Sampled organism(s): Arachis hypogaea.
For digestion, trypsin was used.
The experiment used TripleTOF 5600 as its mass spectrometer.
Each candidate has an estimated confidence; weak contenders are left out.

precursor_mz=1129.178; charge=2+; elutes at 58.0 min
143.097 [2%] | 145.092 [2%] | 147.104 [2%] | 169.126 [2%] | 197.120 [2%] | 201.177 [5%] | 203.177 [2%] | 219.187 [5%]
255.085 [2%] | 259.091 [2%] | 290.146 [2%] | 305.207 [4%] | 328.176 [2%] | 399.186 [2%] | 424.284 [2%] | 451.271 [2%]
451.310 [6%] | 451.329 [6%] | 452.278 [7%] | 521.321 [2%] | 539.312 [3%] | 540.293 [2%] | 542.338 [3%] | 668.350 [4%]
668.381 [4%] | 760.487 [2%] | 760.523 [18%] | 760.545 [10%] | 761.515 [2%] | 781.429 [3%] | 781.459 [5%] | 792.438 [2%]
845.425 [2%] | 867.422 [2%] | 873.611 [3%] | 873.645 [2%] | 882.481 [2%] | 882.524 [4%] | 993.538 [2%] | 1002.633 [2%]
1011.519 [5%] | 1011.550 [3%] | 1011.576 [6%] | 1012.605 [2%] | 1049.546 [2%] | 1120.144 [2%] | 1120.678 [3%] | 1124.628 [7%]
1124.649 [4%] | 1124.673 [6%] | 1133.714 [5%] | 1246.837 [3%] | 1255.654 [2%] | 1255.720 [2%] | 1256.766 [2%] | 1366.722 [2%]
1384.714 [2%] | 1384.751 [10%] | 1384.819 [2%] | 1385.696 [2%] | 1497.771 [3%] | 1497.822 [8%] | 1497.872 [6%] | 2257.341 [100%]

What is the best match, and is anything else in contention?
(itraq8)-FSELTEIMEIPVLK(itraq8)
Match confidence: 0.99
Could also be: n/a

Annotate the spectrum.
a1 424.284, y1 451.310, b1 452.278, b2 539.312, b3 668.350, y4 760.523, b4 781.429, y5 873.611, b5 882.481, b6-H2O 993.538, y6 1002.633, b6 1011.519, precursor-H2O++ 1120.144, b7 1124.628, b8 1255.654, b9 1384.714, b10 1497.771

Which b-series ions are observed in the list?
b1, b2, b3, b4, b5, b6, b7, b8, b9 and b10.